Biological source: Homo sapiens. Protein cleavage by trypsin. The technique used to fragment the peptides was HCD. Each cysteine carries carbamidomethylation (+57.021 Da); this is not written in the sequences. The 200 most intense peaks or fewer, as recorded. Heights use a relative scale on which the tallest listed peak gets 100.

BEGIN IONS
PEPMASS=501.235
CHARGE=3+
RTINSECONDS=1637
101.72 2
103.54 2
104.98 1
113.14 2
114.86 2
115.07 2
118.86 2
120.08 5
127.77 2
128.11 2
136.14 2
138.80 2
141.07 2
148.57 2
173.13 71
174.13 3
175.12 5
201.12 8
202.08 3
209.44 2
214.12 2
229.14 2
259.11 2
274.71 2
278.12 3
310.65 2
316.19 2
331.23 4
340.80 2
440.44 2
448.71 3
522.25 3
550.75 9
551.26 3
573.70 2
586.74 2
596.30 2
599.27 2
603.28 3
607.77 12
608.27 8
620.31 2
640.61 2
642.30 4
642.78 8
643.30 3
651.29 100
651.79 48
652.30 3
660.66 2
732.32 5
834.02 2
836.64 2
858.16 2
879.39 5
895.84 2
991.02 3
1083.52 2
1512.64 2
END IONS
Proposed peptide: SISNGFFECERR
Confidence: 99%
Alternatives: none
PTMs: only the fixed ones; Monoisotopic mass: 1500.6780 Da; Intensity explained: 80%; Protein match: Thyroglobulin (TG, P01266); Species: Homo sapiens; Neutral mass: 1500.683 Da
Annotated peaks: 120.08 imm F | 173.13 a2 | 174.13 a2 iso1 | 175.12 y1 | 201.12 b2 | 202.08 SN internal | 259.11 SNG internal | 310.65 y4 2+ | 331.23 y2 | 448.71 y6 2+ | 522.25 y7 2+ | 550.75 y8 2+ | 599.27 y9-NH3 2+ | 603.28 y4-NH3 | 607.77 y9 2+ | 608.27 y9 2+ iso1 | 642.78 y10-NH3 2+ | 651.29 y10 2+ | 651.79 y10 2+ iso1 | 732.32 y5-NH3 | 879.39 y6-NH3